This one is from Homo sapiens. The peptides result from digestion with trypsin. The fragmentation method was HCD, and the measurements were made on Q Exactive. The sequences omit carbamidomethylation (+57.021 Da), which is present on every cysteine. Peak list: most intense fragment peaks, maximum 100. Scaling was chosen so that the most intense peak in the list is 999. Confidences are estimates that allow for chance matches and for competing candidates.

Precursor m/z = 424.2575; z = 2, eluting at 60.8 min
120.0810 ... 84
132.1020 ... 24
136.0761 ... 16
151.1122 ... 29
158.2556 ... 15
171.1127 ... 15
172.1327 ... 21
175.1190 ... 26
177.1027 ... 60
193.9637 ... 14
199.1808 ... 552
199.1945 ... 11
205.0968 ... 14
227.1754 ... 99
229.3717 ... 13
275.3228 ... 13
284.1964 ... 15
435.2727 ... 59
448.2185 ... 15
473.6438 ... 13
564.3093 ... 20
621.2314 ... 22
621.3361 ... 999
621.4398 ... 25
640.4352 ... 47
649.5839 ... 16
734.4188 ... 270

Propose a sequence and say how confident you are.
LLGEFLR
Match confidence: 98%

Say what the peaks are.
imm F 120.0810 | internal-LG 171.1127 | y1 175.1190 | a2 199.1808 | b2 227.1754 | b3 284.1964 | y3 435.2727 | y4 564.3093 | y5 621.3361 | y6 734.4188